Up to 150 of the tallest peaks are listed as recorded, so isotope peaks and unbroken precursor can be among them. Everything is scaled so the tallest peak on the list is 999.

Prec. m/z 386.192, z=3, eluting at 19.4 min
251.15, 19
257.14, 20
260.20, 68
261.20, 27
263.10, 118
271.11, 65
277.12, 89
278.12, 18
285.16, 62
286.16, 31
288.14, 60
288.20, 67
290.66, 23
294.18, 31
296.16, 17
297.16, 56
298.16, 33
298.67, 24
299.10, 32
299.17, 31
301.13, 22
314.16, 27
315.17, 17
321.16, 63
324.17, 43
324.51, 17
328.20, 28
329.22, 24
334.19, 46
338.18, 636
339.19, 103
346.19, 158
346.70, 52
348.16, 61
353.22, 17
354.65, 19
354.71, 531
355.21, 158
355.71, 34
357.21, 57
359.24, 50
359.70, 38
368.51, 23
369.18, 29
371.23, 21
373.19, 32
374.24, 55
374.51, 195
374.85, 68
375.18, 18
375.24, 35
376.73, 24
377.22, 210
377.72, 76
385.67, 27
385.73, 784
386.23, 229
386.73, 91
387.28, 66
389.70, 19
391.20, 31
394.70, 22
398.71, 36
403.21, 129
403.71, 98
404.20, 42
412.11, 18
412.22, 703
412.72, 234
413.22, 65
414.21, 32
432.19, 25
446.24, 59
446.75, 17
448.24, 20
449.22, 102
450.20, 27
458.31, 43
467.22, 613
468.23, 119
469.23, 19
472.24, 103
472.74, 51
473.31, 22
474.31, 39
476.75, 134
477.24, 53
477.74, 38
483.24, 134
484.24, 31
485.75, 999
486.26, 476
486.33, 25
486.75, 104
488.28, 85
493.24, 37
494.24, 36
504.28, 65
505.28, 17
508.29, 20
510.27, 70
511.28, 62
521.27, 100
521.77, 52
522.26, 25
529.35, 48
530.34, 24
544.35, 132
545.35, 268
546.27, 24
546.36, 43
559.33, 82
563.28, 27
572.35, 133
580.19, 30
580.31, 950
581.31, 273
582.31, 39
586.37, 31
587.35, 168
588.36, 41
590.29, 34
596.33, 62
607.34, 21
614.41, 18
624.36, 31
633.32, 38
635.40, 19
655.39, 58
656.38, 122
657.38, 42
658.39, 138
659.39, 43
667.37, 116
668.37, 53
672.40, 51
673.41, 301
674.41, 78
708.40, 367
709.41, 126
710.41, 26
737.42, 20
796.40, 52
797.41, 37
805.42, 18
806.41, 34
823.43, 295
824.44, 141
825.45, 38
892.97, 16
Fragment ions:
338.18 y2 +YR
467.22 y3 +E
580.31 y4 +L
290.66 y4^2+
708.40 y5 +K
354.71 y5^2+
823.43 y6 +D
412.22 y6^2+
485.75 y7^2+ +F
324.17 y7^3+
521.27 y8^2+ +A
321.16 y2-17
449.22 y3-18
563.28 y4-17
346.19 y5-17^2+
805.42 y6-18
403.21 y6-18^2+
403.71 y6-17^2+
476.75 y7-18^2+
477.24 y7-17^2+
263.10 int FD
357.21 int DKL
391.20 int FDK
486.26 int DKLE
504.28 int FDKL
324.51 y7^3+ M+1
339.19 y2 M+1
346.70 y5-17^2+ M+1
355.21 y5^2+ M+1
355.71 y5^2+ M+2
412.72 y6^2+ M+1
413.22 y6^2+ M+2
468.23 y3 M+1
477.74 y7-17^2+ M+1
505.28 int FDKL M+1
521.77 y8^2+ M+1
581.31 y4 M+1
582.31 y4 M+2
709.41 y5 M+1
710.41 y5 M+2
824.44 y6 M+1
825.45 y6 M+2
Sequences that fit:
- DAFDKLEYR (confidence 0.99)
Modified residues: none | Molecular formula: C52H77N13O17 | Theoretical neutral mass: 1155.5560 Da | Bonds covered: 7 of 8 | From protein: Methionine--tRNA ligase (metG, Q1D8K2) | Position in protein: 432-440 | Observed mass: 1155.554 Da | Residues whose order the peaks leave open: Y8-R9

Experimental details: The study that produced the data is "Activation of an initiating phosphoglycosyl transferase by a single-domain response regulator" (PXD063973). The sample was prepared from Myxococcus xanthus DK 1622. Recorded for this sample: strain: DK1622 background; material: cells. Protease: trypsin. The mass spectrometer used was Orbitrap Exploris 480, with HCD as the fragmentation method.